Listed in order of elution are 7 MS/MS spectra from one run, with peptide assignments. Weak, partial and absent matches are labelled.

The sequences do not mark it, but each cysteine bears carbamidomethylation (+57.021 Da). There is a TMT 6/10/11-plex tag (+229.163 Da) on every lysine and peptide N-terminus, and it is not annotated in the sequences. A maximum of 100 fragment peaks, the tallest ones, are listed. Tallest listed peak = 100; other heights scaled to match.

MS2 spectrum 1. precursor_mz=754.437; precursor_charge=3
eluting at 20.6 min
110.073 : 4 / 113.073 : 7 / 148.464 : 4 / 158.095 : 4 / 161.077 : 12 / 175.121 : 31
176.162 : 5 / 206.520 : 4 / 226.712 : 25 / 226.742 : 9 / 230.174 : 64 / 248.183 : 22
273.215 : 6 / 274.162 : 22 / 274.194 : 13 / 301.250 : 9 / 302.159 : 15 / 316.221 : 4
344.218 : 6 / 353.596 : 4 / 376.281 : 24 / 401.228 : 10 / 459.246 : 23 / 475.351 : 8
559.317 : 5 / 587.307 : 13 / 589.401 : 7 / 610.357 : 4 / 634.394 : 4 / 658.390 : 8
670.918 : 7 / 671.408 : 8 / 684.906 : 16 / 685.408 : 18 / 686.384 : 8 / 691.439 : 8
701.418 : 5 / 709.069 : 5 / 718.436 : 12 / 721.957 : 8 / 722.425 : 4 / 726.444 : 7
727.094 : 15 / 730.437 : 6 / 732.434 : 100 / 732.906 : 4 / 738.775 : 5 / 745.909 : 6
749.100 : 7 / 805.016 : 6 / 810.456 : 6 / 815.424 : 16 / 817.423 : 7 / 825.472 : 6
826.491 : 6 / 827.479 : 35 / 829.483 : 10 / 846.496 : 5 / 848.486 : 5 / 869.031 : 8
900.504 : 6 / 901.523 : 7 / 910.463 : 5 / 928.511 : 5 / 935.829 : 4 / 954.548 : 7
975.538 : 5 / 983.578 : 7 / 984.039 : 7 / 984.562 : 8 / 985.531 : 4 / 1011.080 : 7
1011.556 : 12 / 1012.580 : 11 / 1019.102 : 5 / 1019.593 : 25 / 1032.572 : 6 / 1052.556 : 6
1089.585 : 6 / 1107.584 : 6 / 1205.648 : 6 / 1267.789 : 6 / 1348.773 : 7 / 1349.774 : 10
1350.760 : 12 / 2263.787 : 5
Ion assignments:
| m/z | ion |
|---|---|
| 158.095 | y1-NH3+ |
| 175.121 | y1+ |
| 230.174 | intact tag |
| 316.221 | a1+ |
| 344.218 | b1+ |
| 459.246 | b2+ |
| 559.317 | a3+ |
| 587.307 | b3+ |
| 658.390 | a4+ |
| 686.384 | b4+ |
| 730.437 | y7+ |
| 732.434 | parent-CH4SO+++ |
| 810.456 | y8-NH3+ |
| 815.424 | b5+ |
| 827.479 | y8+ |
| 829.483 | b11++ |
| 900.504 | a6+ |
| 901.523 | a6+ M+1 |
| 928.511 | b6+ |
| 1011.556 | b7-CH4SO+ |
| 1267.789 | y10-CH4SO+ |
Assignment: NDQVELM(+15.99)KPGATVNLR selected as M+2, very high, 99%
Monoisotopic mass: 2258.2458 Da | Explained intensity: 40% | Backbone bonds with an ion: 10 of 15 | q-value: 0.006 | Protein match: Expressed protein (At2g33845, Q8RYC3) | Location: 117-132 | Order not fixed by the main ion series: M7-K8, G10-A11, T12-L15

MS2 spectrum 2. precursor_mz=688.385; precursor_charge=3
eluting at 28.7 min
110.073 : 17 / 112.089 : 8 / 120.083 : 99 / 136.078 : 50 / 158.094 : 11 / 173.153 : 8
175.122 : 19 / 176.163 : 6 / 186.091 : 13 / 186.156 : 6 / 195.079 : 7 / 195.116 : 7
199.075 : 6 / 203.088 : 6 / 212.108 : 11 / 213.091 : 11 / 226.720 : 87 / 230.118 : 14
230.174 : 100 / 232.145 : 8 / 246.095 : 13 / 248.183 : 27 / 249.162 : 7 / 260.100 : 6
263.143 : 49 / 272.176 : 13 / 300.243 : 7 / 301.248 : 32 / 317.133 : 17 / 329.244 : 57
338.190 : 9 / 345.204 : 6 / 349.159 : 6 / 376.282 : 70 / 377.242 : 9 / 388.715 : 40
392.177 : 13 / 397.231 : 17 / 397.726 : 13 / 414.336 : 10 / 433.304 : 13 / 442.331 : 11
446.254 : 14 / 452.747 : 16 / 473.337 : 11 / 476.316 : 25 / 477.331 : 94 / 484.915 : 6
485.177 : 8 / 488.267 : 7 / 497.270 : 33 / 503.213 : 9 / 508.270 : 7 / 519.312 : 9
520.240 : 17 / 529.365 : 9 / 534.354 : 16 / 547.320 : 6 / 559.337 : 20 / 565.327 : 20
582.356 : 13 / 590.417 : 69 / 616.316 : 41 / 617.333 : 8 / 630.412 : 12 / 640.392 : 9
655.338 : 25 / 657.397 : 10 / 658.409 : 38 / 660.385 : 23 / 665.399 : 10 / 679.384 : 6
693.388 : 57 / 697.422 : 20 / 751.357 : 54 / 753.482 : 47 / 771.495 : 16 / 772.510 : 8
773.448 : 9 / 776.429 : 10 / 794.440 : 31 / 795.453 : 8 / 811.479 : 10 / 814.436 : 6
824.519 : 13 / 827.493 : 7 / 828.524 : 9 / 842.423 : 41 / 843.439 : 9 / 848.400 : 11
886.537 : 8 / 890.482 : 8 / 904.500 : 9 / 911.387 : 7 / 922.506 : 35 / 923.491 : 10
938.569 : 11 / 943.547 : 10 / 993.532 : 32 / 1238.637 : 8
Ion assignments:
| m/z | ion |
|---|---|
| 120.083 | Imm-F |
| 136.078 | Imm-Y |
| 230.174 | intact tag |
| 317.133 | internal-AMN |
| 349.159 | internal-NAY |
| 376.282 | y1+ |
| 377.242 | b1+ |
| 477.331 | y2+ |
| 547.320 | b3-H2O+ |
| 565.327 | b3+ |
| 590.417 | y3+ |
| 665.399 | a4+ |
| 693.388 | b4+ |
| 753.482 | y4+ |
| 776.429 | b5-H2O+ |
| 794.440 | b5+ |
| 795.453 | b5+ M+1 |
| 824.519 | y5+ |
| 843.439 | y13++ |
| 904.500 | b6-H2O+ |
| 922.506 | b6+ |
| 938.569 | y6+ |
| 993.532 | b7+ |
| 1238.637 | b9+ |
Assignment: FTSQTQAMNAYITK selected as M+1, very high, 99%
Monoisotopic mass: 2061.0971 Da | Explained intensity: 40% | Backbone bonds with an ion: 12 of 13 | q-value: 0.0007 | Order not fixed by the main ion series: T2-S3

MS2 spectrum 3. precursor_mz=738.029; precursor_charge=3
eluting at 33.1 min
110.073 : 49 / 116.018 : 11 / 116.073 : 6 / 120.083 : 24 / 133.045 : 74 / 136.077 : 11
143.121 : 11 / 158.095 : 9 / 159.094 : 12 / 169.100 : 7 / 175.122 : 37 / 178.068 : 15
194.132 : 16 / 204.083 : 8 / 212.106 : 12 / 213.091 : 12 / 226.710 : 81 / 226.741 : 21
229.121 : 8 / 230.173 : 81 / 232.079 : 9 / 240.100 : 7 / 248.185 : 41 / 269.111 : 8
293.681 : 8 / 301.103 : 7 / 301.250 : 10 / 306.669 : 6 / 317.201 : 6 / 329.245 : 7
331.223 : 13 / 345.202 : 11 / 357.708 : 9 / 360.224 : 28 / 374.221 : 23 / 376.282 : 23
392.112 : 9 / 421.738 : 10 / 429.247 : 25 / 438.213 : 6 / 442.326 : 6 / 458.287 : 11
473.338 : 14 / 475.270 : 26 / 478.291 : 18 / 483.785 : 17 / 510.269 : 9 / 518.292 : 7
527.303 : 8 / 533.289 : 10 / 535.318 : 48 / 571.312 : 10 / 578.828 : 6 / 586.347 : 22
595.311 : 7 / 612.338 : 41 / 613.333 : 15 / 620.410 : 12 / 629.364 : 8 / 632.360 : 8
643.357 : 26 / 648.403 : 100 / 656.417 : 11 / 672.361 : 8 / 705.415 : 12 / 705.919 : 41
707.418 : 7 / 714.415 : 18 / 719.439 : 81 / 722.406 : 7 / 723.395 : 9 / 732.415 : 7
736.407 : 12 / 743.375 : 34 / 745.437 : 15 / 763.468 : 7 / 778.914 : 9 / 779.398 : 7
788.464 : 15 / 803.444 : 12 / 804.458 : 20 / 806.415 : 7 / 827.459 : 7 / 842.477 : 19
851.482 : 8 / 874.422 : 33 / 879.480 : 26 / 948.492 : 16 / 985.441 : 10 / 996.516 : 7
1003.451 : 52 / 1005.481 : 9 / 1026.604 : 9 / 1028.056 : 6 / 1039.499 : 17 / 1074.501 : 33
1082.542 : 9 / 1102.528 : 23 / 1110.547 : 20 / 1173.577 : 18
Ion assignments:
| m/z | ion |
|---|---|
| 110.073 | Imm-H |
| 120.083 | Imm-F |
| 133.045 | Imm-C(cam) |
| 158.095 | y1-NH3+ |
| 175.122 | y1+ |
| 230.173 | intact tag |
| 306.669 | y6++ |
| 317.201 | y3+ |
| 331.223 | b1+ |
| 374.221 | y4+ |
| 392.112 | internal-ACC |
| 475.270 | y5+ |
| 478.291 | b2+ |
| 535.318 | b3+ |
| 595.311 | y6-NH3+ |
| 612.338 | y6+ |
| 613.333 | y6+ M+1 |
| 620.410 | a4+ |
| 648.403 | b4+ |
| 719.439 | b5+ |
| 743.375 | y7+ |
| 851.482 | a6+ |
| 874.422 | y8+ |
| 879.480 | b6+ |
| 985.441 | y9-H2O+ |
| 1003.451 | y9+ |
| 1039.499 | b7+ |
| 1082.542 | a8+ |
| 1102.528 | y10+ |
| 1110.547 | b8+ |
| 1173.577 | y11+ |
Assignment: TFGLACCAVEMMHTGAAR, very high, 99%
Monoisotopic mass: 2211.0260 Da | Explained intensity: 50% | Backbone bonds with an ion: 16 of 17 | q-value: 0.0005 | Protein match: NADH dehydrogenase [ubiquinone] iron-sulfur protein 7, mitochondrial (At5g11770, Q42577) | Location: 88-105 | Specificity: one end was not made by the enzyme | Order not fixed by the main ion series: none

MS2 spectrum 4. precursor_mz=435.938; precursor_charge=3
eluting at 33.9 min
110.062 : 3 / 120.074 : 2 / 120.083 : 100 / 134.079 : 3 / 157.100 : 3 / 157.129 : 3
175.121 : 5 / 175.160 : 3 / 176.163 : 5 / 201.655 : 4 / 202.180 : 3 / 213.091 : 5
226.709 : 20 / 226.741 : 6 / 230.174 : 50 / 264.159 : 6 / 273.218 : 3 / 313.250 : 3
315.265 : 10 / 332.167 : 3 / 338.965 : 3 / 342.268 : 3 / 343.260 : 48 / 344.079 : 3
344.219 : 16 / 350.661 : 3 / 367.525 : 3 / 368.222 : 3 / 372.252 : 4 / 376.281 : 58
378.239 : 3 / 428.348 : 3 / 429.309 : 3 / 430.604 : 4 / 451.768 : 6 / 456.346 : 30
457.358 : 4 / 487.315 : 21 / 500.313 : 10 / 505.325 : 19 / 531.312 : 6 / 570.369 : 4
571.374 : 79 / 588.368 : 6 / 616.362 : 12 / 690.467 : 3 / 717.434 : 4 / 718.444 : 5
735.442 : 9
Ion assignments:
| m/z | ion |
|---|---|
| 120.083 | Imm-F |
| 213.091 | internal-T(-18.01)E |
| 230.174 | intact tag |
| 315.265 | a1+ |
| 343.260 | b1+ |
| 368.222 | y4++ |
| 376.281 | y1+ |
| 428.348 | a2+ |
| 456.346 | b2+ |
| 487.315 | y2-H2O+ |
| 505.325 | y2+ |
| 571.374 | b3+ |
| 588.368 | y3+ |
| 717.434 | y4-H2O+ |
| 718.444 | b4+ |
| 735.442 | y4+ |
Assignment: LLDFT(-18.01)EK, high, 85%
Monoisotopic mass: 1304.7746 Da | Explained intensity: 74% | Backbone bonds with an ion: 6 of 6 | Order not fixed by the main ion series: none

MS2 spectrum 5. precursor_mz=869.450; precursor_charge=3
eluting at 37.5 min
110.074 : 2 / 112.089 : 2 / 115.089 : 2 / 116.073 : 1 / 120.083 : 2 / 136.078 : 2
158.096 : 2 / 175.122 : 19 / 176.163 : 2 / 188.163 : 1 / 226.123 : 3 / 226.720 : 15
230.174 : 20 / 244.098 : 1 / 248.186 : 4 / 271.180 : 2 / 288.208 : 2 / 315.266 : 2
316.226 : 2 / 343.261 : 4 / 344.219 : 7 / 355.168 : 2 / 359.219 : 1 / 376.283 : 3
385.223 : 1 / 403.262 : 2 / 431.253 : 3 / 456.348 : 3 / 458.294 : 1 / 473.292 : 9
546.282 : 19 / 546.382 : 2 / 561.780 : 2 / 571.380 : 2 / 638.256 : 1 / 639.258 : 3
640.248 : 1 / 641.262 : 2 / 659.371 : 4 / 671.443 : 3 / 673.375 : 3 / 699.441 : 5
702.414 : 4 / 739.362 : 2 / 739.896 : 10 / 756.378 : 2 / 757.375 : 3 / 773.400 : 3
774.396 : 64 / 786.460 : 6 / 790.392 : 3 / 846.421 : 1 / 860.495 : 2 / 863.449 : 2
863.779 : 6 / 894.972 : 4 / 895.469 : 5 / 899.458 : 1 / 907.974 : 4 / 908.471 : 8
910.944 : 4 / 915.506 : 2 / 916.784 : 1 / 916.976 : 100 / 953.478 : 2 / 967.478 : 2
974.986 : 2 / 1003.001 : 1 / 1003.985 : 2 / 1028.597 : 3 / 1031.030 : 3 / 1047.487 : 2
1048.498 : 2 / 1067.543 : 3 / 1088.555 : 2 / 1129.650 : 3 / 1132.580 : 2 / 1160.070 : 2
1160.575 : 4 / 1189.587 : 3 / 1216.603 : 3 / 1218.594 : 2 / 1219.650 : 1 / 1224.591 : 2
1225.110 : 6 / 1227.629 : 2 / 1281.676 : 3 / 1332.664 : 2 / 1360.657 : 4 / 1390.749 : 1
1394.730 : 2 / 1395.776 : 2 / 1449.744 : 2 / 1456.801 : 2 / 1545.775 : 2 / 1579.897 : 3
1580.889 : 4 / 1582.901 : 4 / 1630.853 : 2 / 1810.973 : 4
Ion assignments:
| m/z | ion |
|---|---|
| 112.089 | Imm-R-NH3 |
| 158.096 | y1-NH3+ |
| 175.122 | y1+ |
| 226.123 | internal-PQ |
| 230.174 | intact tag |
| 271.180 | y2-NH3+ |
| 288.208 | y2+ |
| 316.226 | a1+ |
| 344.219 | b1+ |
| 385.223 | y3-NH3+ |
| 403.262 | a2+ |
| 431.253 | b2+ |
| 473.292 | y4+ |
| 546.282 | b3+ |
| 659.371 | b4+ |
| 673.375 | y6+ |
| 756.378 | b5-H2O+ |
| 757.375 | b5-NH3+ |
| 774.396 | b5+ |
| 786.460 | y7+ |
| 863.449 | parent-H2O+++ |
| 863.779 | parent-NH3+++ |
| 907.974 | y16-H2O++ |
| 915.506 | y8+ |
| 916.976 | y16++ |
| 1028.597 | y9+ |
| 1031.030 | y18++ |
| 1088.555 | y19++ |
| 1129.650 | y10+ |
| 1456.801 | y13+ |
Assignment: NSDIDPQEAQQTLEIAEANLR plus a sodium ion in place of a proton (+21.982 Da), site not determined, high, 90%
Protein match: ATP synthase epsilon chain, chloroplastic (atpE, P09468) | Location: 84-104

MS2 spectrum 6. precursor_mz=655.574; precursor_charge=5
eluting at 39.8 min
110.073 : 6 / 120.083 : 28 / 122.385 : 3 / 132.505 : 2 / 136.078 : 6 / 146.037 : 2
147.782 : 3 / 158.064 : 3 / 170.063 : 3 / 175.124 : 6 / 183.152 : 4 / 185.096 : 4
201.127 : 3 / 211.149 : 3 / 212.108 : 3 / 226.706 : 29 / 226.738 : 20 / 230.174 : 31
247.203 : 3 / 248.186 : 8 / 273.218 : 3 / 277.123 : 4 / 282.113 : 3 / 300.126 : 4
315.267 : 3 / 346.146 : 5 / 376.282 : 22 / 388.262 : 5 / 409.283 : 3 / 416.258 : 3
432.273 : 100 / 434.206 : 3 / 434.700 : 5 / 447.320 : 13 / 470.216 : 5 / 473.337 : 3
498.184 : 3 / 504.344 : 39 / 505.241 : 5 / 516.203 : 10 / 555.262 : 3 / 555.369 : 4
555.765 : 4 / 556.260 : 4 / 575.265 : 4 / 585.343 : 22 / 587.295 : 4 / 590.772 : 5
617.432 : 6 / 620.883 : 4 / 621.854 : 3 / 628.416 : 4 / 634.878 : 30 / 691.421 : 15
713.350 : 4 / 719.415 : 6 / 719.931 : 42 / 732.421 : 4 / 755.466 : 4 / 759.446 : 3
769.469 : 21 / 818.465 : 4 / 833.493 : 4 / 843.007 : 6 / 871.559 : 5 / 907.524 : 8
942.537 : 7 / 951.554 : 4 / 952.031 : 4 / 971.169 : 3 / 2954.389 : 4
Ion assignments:
| m/z | ion |
|---|---|
| 120.083 | Imm-F |
| 185.096 | internal-PS |
| 201.127 | internal-SL |
| 230.174 | intact tag |
| 277.123 | internal-FE |
| 282.113 | internal-PSD-H2O |
| 300.126 | internal-PSD |
| 376.282 | y1+ |
| 447.320 | y2+ |
| 504.344 | y3+ |
| 516.203 | internal-PSDTD |
| 585.343 | b7++ |
| 617.432 | y4+ |
| 634.878 | b8++ |
| 691.421 | b9++ |
| 719.931 | b10++ |
| 769.469 | b11++ |
| 843.007 | b12++ |
| 907.524 | b13++ |
| 942.537 | b14-NH3++ |
Assignment: SKPET(-18.01)GEVIGVFESLQPSDTDLGAK, low, 40% or S(-18.01)KPETGEVIGVFESLQPSDTDLGAK, very low, 20% or SKPETGE(-18.01)VIGVFESLQPSDTDLGAK, very low, 15% or SKPE(-18.01)TGEVIGVFESLQPSDTDLGAK, very low, 15%
These differ only in where the modification sits.

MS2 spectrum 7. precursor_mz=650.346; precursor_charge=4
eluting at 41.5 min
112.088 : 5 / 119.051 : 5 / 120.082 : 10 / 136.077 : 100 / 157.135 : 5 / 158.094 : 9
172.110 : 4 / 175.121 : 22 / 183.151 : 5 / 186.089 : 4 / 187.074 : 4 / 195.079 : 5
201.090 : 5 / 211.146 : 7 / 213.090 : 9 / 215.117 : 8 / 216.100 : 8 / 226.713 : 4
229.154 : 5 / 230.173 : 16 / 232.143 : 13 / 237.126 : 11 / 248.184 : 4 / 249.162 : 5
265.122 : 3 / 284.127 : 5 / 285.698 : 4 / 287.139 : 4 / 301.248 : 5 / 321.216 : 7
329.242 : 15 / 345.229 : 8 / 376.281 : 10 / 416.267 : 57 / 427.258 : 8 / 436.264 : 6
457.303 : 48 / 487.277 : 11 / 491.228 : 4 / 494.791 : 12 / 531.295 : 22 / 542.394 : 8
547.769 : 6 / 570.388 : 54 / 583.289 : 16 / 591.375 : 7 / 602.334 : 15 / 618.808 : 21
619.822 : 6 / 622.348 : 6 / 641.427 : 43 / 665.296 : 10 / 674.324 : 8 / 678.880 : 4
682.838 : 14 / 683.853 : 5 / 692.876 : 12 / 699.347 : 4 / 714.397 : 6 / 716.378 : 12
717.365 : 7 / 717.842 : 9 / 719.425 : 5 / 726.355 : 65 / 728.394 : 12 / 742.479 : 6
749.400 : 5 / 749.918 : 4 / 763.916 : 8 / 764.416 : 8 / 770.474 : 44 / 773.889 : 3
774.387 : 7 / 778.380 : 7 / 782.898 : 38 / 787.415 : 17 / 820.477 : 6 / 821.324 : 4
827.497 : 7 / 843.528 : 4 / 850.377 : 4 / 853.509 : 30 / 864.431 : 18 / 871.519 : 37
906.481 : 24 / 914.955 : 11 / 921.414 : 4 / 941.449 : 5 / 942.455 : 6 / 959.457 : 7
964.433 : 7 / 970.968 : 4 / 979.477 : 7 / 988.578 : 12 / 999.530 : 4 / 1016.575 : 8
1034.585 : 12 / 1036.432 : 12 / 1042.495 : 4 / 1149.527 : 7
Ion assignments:
| m/z | ion |
|---|---|
| 112.088 | Imm-R-NH3 |
| 136.077 | Imm-Y |
| 158.094 | y1-NH3+ |
| 175.121 | y1+ |
| 186.089 | internal-AN |
| 187.074 | internal-AD |
| 201.090 | internal-AE |
| 215.117 | y2-NH3+ |
| 216.100 | internal-SQ |
| 230.173 | intact tag |
| 232.143 | y2+ |
| 237.126 | internal-TY-CO |
| 265.122 | internal-TY |
| 287.139 | internal-SQA |
| 301.248 | a1+ |
| 329.242 | b1+ |
| 345.229 | y3+ |
| 416.267 | y4+ |
| 457.303 | b2+ |
| 491.228 | y10++ |
| 531.295 | y5+ |
| 542.394 | a3+ |
| 547.769 | y11++ |
| 570.388 | b3+ |
| 583.289 | y12++ |
| 602.334 | y6+ |
| 618.808 | y13++ |
| 641.427 | b4+ |
| 674.324 | y14-NH3++ |
| 682.838 | y14++ |
| 699.347 | y7-NH3+ |
| 716.378 | y7+ |
| 717.842 | y15-NH3++ |
| 726.355 | y15++ |
| 742.479 | a5+ |
| 770.474 | b5+ |
| 773.889 | y16-H2O++ |
| 774.387 | y16-NH3++ |
| 782.898 | y16++ |
| 787.415 | y8+ |
| 843.528 | a6+ |
| 853.509 | b6-H2O+ |
| 864.431 | y17++ |
| 871.519 | b6+ |
| 914.955 | y18++ |
| 970.968 | y19-NH3++ |
| 979.477 | y19++ |
| 1016.575 | b7-H2O+ |
| 1034.585 | b7+ |
Assignment: VQLAETYLSQAALGDANADAIGR with a sodium ion in place of a proton (+21.982 Da); the site is not settled, high, 90%

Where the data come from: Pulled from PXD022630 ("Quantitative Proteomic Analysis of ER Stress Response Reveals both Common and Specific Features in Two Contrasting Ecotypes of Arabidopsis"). Derived from Arabidopsis thaliana. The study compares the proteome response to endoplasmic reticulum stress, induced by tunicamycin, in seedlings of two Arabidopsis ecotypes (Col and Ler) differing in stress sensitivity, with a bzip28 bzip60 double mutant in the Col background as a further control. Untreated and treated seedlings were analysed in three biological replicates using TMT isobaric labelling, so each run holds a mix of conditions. Experimental condition: material: whole seedlings. Peptides were generated by digestion with trypsin. Tandem mass spectra were obtained on Q Exactive by means of HCD fragmentation.